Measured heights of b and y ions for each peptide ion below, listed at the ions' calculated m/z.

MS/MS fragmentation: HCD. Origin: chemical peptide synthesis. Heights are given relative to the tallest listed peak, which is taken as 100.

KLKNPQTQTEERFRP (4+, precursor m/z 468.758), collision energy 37
116.071 (8.05)(y1) 242.186 (15.64)(b2) 272.172 (4.59)(y2) 288.174 (11.89)(y4++) 291.192 (18.41)(b5++) 352.696 (31.42)(y5++)
370.281 (3.82)(b3) 417.217 (3.59)(y6++) 419.240 (7.98)(y3) 463.569 (13.43)(y11+++) 467.741 (19.58)(y7++) 484.324 (3.74)(b4)
531.770 (26.83)(y8++) 544.281 (5.28)(y13+++) 575.341 (3.20)(y4) 581.377 (1.77)(b5) 582.294 (100.00)(y9++) 646.323 (31.08)(y10++)
694.849 (66.46)(y11++) 704.384 (2.78)(y5) 751.871 (29.54)(y12++) 815.918 (2.12)(y13++) 934.474 (1.06)(y7)

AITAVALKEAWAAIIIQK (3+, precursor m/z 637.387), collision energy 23
147.113 (4.32)(y1) 185.128 (29.54)(b2) 275.171 (4.26)(y2) 286.176 (11.04)(b3) 307.715 (1.18)(y5++) 343.234 (1.36)(y6++)
357.213 (8.12)(b4) 378.753 (6.54)(y7++) 388.255 (7.32)(y3) 449.274 (4.73)(b9++) 456.282 (12.16)(b5) 471.792 (9.74)(y8++)
484.792 (2.62)(b10++) 501.340 (15.84)(y4) 527.319 (7.21)(b6) 577.832 (17.00)(b11++) 613.351 (24.32)(b12++) 614.424 (20.63)(y5)
635.880 (6.61)(y11++) 640.403 (4.45)(b7) 648.869 (15.16)(b13++) 685.461 (43.07)(y6) 692.422 (13.88)(y12++) 705.411 (7.64)(b14++)
727.940 (37.74)(y13++) 756.498 (28.56)(y7) 761.953 (2.71)(b15++) 768.498 (4.54)(b8) 777.474 (37.28)(y14++) 812.993 (25.17)(y15++)
818.495 (1.17)(b16++) 863.517 (100.00)(y16++) 882.525 (1.28)(b17++) 897.540 (17.98)(b9) 942.577 (7.91)(y8) 968.578 (23.74)(b10)
1013.614 (1.09)(y9) 1142.657 (1.25)(y10) 1154.657 (7.40)(b11) 1225.694 (1.26)(b12) 1296.731 (2.37)(b13)

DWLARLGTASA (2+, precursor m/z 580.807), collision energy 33
177.087 (61.57)(y2) 248.124 (5.18)(y3) 302.114 (100.00)(b2) 321.672 (0.28)(b5++) 349.172 (1.21)(y4) 378.214 (0.16)(b6++)
406.193 (1.44)(y5) 406.724 (0.57)(b7++) 415.198 (9.36)(b3) 457.248 (3.01)(b8++) 486.235 (1.50)(b4) 492.767 (1.23)(b9++)
519.277 (2.07)(y6) 523.293 (0.22)(y10++) 536.283 (2.35)(b10++) 642.336 (10.07)(b5) 675.378 (13.59)(y7) 746.416 (56.69)(y8)
755.420 (3.53)(b6) 812.441 (5.65)(b7) 859.500 (66.80)(y9) 913.489 (8.92)(b8) 984.526 (16.49)(b9) 1071.558 (1.75)(b10)

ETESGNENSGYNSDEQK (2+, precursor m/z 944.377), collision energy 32
147.113 (25.78)(y1) 231.098 (98.00)(b2) 275.171 (28.83)(y2) 360.140 (41.36)(b3) 404.214 (19.95)(y3) 519.241 (44.19)(y4)
606.273 (66.94)(y5) 720.316 (100.00)(y6) 747.279 (18.92)(b7) 883.379 (37.18)(y7) 940.401 (53.52)(y8) 1027.433 (77.10)(y9)
1141.476 (64.40)(y10) 1441.583 (28.44)(y13) 1528.615 (31.52)(y14)

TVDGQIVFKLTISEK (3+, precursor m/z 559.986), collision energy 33
147.113 (81.98)(y1) 201.123 (64.11)(b2) 363.187 (21.61)(y3) 476.271 (18.68)(y4) 532.821 (6.46)(y9++) 577.319 (20.47)(y5)
589.363 (46.73)(y10++) 681.903 (36.55)(y12++) 690.403 (27.42)(y6) 739.417 (100.00)(y13++) 766.422 (5.73)(b14++) 788.951 (15.06)(y14++)
818.498 (19.90)(y7) 965.567 (47.12)(y8) 1064.635 (38.62)(y9) 1177.719 (11.06)(y10)

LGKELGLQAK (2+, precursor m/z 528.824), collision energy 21
147.113 (51.07)(y1) 218.150 (11.83)(y2) 299.208 (24.79)(b3) 346.208 (9.02)(y3) 428.250 (37.16)(b4) 443.771 (100.00)(y8++)
472.282 (67.77)(y9++) 516.314 (59.72)(y5) 541.334 (54.49)(b5) 629.398 (54.15)(y6) 758.441 (80.42)(y7) 839.499 (11.46)(b8)
910.536 (7.48)(b9)

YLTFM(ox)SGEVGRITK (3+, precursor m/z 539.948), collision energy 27
147.113 (2.23)(y1) 248.160 (1.54)(y2) 277.155 (15.10)(b2) 337.221 (0.73)(y6++) 378.202 (2.61)(b3) 430.253 (0.49)(y8++)
473.769 (2.97)(y9++) 547.287 (9.92)(y10++) 574.367 (4.00)(y5) 620.821 (16.47)(y11++) 671.345 (100.00)(y12++) 673.436 (2.64)(y6)
727.887 (16.43)(y13++) 802.478 (0.64)(y7) 859.500 (2.00)(y8) 946.532 (3.85)(y9) 1093.567 (1.64)(y10)

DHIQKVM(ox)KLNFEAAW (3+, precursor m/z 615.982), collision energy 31
205.097 (100.00)(y1) 253.093 (78.22)(b2) 276.134 (39.65)(y2) 347.171 (1.54)(y3) 361.203 (0.97)(b6++) 366.177 (32.64)(b3)
434.721 (0.60)(b7++) 494.236 (11.80)(b4) 498.768 (1.98)(b8++) 555.310 (4.09)(b9++) 612.332 (6.57)(b10++) 622.331 (5.41)(b5)
676.855 (2.14)(y11++) 685.866 (4.76)(b11++) 721.399 (8.09)(b6) 750.387 (8.16)(b12++) 785.906 (14.86)(b13++) 797.427 (1.32)(y13++)
821.424 (12.29)(b14++) 850.409 (1.88)(y7) 868.435 (3.57)(b7) 996.530 (1.38)(b8) 1109.614 (1.55)(b9)

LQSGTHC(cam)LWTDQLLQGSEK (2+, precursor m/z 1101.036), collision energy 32
147.113 (20.79)(y1) 242.150 (33.79)(b2) 276.155 (8.65)(y2) 329.182 (5.63)(b3) 363.187 (26.59)(y3) 420.209 (100.00)(y4)
487.251 (6.71)(b5) 548.267 (63.62)(y5) 624.310 (33.50)(b6) 650.293 (6.65)(b11++) 661.352 (54.30)(y6) 714.322 (16.94)(b12++)
770.864 (13.94)(b13++) 774.436 (21.23)(y7) 784.341 (32.13)(b7) 857.914 (26.10)(y14++) 897.425 (38.67)(b8) 902.494 (22.73)(y8)
980.465 (25.07)(y17++) 1017.521 (22.51)(y9) 1083.504 (39.99)(b9) 1118.569 (42.92)(y10) 1184.552 (7.24)(b10) 1299.579 (32.28)(b11)
1304.648 (44.04)(y11) 1417.732 (21.53)(y12) 1540.721 (19.31)(b13) 1577.763 (26.37)(y13) 1653.805 (16.97)(b14) 1781.864 (8.11)(b15)
1959.923 (6.41)(y17)

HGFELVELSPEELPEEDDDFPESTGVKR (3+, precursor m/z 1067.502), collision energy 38
175.119 (38.62)(y1) 195.088 (32.45)(b2) 303.214 (9.12)(y2) 342.156 (16.72)(b3) 406.701 (3.55)(b7++) 437.243 (17.71)(y8++)
459.304 (13.02)(y4) 471.199 (38.96)(b4) 506.759 (5.49)(b9++) 560.352 (12.12)(y5) 584.283 (63.33)(b5) 647.383 (42.53)(y6)
683.351 (61.43)(b6) 776.426 (13.11)(y7) 812.394 (62.74)(b7) 860.887 (7.65)(y15++) 873.479 (100.00)(y8) 925.478 (37.67)(b8)
1012.510 (42.55)(b9) 1020.547 (75.98)(y9) 1135.574 (29.64)(y10) 1238.605 (9.05)(b11) 1250.601 (23.85)(y11) 1365.628 (15.41)(y12)
1365.653 (15.41)(y24++) 1367.648 (12.55)(b12) 1480.732 (8.79)(b13) 1494.671 (13.99)(y13) 1623.713 (5.56)(y14) 1720.766 (34.40)(y15)